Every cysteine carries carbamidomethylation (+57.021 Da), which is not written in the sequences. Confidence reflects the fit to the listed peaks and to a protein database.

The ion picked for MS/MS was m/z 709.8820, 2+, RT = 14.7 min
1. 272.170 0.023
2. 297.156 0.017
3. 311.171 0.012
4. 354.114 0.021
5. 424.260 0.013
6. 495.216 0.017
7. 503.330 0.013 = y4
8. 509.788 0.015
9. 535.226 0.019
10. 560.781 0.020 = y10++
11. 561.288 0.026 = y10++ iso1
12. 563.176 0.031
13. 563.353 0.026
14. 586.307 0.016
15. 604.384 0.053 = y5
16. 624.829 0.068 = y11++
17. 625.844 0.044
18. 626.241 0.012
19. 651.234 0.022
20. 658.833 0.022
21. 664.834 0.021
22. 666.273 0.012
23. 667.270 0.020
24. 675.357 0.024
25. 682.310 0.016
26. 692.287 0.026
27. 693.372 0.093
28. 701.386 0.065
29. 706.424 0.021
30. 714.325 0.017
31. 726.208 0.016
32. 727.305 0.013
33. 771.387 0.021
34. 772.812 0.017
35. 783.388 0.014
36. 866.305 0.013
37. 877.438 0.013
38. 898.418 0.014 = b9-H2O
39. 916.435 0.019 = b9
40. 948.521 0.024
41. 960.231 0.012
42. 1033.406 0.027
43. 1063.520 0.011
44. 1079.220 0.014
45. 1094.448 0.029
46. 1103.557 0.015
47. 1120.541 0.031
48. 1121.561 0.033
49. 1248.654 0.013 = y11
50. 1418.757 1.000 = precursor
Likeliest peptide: GLKGDNETTSLKR
Reliability: probable
Modified residues: none
Theoretical neutral mass: 1417.7525 Da
Precursor error: -2.2 ppm
Explained intensity: 57%
Bond coverage: 4 of 12
Taxon: Caulobacter vibrioides

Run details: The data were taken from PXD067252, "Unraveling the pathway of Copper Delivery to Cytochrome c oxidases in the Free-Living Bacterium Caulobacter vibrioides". Organism of origin: Caulobacter vibrioides NA1000. The sample: strain: NA1000; material: whole cells. Enzyme: trypsin. The mass spectrometer used for acquisition was timsTOF Pro.